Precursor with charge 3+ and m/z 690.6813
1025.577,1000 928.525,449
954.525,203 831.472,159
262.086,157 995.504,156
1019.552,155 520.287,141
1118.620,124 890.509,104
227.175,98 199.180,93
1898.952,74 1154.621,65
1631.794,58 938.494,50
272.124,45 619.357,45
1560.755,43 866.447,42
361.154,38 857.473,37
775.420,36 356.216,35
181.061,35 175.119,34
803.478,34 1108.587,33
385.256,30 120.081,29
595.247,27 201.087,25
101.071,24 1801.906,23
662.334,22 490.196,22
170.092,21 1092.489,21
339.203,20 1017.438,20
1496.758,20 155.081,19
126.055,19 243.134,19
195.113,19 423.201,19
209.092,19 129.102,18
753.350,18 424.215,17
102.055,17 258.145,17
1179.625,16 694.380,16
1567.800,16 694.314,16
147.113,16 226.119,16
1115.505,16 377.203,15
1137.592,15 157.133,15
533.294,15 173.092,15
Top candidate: GNPGLAGAGAVLHAGDGSM(+15.99)VFR
Conf.: more likely than not
Neutral mass: 2069.022 Da
Fragment matches: 120.081 (F immonium), 175.119 (y1), 1092.489 (y10), 1496.758 (y16-CH4SO), 1560.755 (y16), 1567.800 (y17-CH4SO), 1631.794 (y17), 1801.906 (y19), 1898.952 (y20)

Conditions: Source species: Nicotiana benthamiana. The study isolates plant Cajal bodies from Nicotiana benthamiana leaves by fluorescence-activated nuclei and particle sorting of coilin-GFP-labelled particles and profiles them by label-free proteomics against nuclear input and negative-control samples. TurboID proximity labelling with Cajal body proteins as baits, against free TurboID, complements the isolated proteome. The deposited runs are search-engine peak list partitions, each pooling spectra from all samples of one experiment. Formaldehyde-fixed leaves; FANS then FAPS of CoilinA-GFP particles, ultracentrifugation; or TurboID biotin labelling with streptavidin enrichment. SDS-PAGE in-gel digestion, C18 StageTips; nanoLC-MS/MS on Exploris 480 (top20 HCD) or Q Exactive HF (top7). Digestion: trypsin. Fragment m/z values are singly charged equivalents where a charge could be assigned, and as recorded otherwise.